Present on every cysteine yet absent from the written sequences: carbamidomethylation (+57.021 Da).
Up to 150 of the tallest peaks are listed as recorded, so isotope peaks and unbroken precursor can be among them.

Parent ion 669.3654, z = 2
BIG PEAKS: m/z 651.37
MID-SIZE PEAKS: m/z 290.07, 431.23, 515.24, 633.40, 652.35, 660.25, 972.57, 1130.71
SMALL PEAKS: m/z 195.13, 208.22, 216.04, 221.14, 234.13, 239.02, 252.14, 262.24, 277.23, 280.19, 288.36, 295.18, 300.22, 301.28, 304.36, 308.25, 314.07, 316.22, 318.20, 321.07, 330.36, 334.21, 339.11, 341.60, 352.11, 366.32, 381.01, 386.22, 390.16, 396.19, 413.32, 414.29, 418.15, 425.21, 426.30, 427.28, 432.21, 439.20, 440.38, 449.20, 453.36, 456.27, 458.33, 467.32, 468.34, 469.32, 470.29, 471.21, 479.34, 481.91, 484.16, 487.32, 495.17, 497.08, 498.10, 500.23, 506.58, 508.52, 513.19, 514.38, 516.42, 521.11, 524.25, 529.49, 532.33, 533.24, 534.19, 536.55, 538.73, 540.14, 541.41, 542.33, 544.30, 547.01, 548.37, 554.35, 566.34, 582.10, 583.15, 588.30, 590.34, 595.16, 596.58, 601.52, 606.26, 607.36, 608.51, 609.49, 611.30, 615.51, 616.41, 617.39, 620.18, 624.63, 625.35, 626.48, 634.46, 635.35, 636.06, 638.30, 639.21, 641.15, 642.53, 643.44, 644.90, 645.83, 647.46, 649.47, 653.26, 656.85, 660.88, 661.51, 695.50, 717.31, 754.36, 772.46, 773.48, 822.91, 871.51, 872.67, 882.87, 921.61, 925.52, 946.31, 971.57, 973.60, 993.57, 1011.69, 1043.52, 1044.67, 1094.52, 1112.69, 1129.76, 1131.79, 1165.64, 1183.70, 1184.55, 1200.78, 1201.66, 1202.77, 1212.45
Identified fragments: y5 515.24, y6 643.44, y7 772.46, y8 871.51, y9 972.57, y10 1043.52, y11 1130.71, y12 1201.66, b6 566.34, b7 695.50, y4-H2O 396.19, y6-H2O 625.35, prec-H2O²⁺ 660.25, y5 M+1 516.42, y6-H2O M+1 626.48, y7 M+1 773.48, y8 M+1 872.67, y9 M+1 973.60, y10 M+1 1044.67, y11 M+1 1131.79, y12 M+1 1202.77
Likeliest peptide: K[+8.0142]ASATVEQTSTAK[+8.0142]
Estimated probability: 99%
PTMs: a heavy SILAC label on K1 and a heavy SILAC label on K13
Formula: C42[13C]12H96N12[15N]4O22
Theoretical neutral mass: 1336.7169 Da
Error: -0.5 ppm
Explained intensity: 26%
Bonds covered: 8 of 12
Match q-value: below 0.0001
Species: Staphylococcus aureus
Order not shown by the fragments: T9-K13

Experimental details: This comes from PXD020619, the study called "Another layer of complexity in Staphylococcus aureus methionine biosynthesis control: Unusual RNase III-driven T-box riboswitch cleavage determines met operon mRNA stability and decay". Material from Staphylococcus aureus subsp. aureus str. Newman was analysed. Digestion protease: trypsin. How were the ions fragmented? By CID. The fragment scans are low resolution (about ±0.5 m/z).